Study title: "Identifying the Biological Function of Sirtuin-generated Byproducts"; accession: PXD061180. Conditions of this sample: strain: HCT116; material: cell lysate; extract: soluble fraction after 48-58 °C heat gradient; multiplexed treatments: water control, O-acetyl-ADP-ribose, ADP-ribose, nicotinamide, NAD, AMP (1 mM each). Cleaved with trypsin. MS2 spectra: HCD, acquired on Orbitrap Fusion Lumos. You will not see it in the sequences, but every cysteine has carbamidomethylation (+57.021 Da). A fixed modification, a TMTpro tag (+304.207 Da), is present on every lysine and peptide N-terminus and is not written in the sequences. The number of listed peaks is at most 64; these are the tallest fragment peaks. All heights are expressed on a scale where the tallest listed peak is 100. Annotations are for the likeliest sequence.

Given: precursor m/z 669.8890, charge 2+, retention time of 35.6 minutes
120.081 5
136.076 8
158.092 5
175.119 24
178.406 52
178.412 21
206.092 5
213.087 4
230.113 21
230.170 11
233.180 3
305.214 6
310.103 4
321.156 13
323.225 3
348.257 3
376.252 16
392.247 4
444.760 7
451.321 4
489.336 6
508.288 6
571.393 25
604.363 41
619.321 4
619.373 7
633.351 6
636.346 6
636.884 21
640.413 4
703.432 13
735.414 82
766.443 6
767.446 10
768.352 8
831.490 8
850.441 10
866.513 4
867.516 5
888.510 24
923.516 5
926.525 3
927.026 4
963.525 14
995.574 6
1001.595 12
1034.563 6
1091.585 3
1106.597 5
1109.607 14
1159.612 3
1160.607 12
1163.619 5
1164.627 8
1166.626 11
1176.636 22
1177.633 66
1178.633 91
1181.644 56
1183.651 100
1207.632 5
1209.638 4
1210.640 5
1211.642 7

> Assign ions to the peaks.
175.119 (y1+), 508.288 (y4+), 636.346 (y5+), 735.414 (y6+), 850.441 (y7+), 963.525 (y8+), 376.252 (b1+), 489.336 (b2+), 604.363 (b3+), 703.432 (b4+), 831.490 (b5+), 888.510 (b6+), 1001.595 (b7+), 158.092 (y1-NH3+), 321.156 (y2-NH3+), 619.321 (y5-NH3+), 348.257 (a1+), 136.076 (imm. Y), 305.214 (whole tag)

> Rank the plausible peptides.
ALDVQGIYR - very strong, 99%